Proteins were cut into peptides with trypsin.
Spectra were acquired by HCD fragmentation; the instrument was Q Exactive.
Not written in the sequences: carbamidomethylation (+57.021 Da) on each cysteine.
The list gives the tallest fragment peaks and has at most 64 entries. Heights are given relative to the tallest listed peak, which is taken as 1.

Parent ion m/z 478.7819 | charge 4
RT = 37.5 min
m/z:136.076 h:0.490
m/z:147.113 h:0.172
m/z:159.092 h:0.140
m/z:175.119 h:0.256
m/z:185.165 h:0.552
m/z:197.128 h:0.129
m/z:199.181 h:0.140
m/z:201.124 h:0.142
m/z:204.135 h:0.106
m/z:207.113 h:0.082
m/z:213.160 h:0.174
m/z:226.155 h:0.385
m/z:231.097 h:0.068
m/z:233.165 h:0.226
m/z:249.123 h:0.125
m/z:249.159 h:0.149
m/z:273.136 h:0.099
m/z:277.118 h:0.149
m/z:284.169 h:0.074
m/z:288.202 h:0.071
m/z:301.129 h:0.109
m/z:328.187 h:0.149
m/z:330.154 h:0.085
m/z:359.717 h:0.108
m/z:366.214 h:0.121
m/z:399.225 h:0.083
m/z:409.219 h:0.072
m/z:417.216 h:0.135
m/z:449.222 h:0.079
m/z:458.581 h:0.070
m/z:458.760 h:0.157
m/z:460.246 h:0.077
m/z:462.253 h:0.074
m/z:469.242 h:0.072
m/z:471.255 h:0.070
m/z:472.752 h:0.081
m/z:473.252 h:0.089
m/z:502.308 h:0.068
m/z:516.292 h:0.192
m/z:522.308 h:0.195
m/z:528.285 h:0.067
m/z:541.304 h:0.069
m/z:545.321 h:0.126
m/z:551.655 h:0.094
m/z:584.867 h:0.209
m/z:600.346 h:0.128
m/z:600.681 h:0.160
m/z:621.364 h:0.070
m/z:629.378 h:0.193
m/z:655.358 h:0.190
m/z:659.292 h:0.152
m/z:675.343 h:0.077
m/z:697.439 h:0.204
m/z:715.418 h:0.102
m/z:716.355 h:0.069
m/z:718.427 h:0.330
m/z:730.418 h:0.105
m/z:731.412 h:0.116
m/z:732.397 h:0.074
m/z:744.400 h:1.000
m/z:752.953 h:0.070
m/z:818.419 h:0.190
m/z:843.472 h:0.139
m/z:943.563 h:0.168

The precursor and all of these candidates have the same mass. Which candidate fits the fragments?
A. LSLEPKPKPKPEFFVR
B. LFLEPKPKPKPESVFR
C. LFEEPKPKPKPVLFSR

Option: C; peptide: LFEEPKPKPKPVLFSR. Compare the matched b and y ions: 3 for A, 2 for B and 11 for C.

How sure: 99%
Fragment assignments:
744.400 b6+
718.427 y6+
175.119 y1+
233.165 a2+
584.867 y10++
697.439 y12++
522.308 y4+
943.563 y8+
600.681 y15+++ iso1
600.346 y15+++
359.717 y6++
409.219 y3+
752.953 y13-H2O++
621.364 y5+